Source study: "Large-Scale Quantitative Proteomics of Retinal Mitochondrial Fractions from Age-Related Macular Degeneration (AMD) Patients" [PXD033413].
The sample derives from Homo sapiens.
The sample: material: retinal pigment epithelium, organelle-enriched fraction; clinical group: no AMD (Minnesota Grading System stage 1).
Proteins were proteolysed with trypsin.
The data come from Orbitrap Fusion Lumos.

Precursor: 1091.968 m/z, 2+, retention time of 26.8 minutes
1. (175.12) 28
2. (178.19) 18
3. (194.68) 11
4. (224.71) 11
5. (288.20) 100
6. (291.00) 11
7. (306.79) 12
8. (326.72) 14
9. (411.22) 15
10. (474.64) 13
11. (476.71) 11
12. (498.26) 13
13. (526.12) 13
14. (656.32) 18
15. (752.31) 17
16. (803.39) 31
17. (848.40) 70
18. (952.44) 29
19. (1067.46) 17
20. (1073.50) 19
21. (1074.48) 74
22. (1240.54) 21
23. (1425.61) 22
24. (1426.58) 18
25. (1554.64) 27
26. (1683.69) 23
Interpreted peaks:
175.12 y1
288.20 y2
752.31 y6
952.44 y8
1067.46 y9
1425.61 y13
1554.64 y14
1683.69 y15
Rank 1: AGNEKEEGETADTVGC[+57.0215]C[+57.0215]SLR (0.90)
Chemical formula: C84H139N27O37S2
Explained intensity: 40%
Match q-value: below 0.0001
Protein: DNA topoisomerase 1 (TOP1, P11387)
Species: Homo sapiens
Precursor neutral mass: 2181.921 Da
Stretches of unproven order: A1-K5, G8-A11, T13-V14, G15-S18